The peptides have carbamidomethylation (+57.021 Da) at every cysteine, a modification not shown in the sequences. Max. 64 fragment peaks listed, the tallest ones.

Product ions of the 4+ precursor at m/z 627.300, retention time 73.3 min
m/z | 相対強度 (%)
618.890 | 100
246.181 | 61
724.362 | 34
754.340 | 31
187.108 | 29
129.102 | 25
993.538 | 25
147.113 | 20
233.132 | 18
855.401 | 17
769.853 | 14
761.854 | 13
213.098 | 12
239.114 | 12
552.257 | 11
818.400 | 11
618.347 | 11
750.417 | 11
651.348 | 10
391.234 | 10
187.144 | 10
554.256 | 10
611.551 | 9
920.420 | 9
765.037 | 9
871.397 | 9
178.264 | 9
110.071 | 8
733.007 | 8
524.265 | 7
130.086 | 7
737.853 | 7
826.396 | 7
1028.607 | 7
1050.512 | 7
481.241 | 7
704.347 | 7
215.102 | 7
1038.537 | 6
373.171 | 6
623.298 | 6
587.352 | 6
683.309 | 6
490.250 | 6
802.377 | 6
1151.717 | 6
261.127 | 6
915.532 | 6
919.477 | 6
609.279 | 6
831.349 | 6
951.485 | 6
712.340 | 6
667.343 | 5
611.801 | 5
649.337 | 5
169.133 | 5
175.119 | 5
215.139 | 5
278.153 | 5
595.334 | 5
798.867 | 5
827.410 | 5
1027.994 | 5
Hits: {"DVTHTLGM(+15.99)LDDNKMDSVKEDVK": 0.60, "DVTHTLGMLDDNKM(+15.99)DSVKEDVK": 0.40}
The peaks do not settle the modification site.
Source protein: Structural maintenance of chromosomes protein 4 (SMC4, Q12267)
Location: 1121-1142
Organism: Saccharomyces cerevisiae
Matched peaks for the first candidate: 246.181 = y2; 724.362 = b7; 754.340 = b20+++; 187.108 = a2; 129.102 = y1-H2O; 147.113 = y1; 761.854 = y13++; 818.400 = y14++; 618.347 = y5; 554.256 = b5; 920.420 = y16++; 871.397 = b8; 110.071 = Imm-H; 130.086 = y1-NH3; 1050.512 = y9; 704.347 = y12++; 215.102 = b2; 373.171 = int(KED); 490.250 = y4; 919.477 = y8; 667.343 = b6

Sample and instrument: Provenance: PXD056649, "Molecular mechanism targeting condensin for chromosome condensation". The specimen is from Saccharomyces cerevisiae. Sample conditions: material: recombinant full-length Sgo1 with condensin holo-complex; treatment: BS3 crosslinking; extract: gel band, GluC then trypsin digest. Cleavage enzyme: trypsin. These spectra were measured on Orbitrap Fusion Lumos.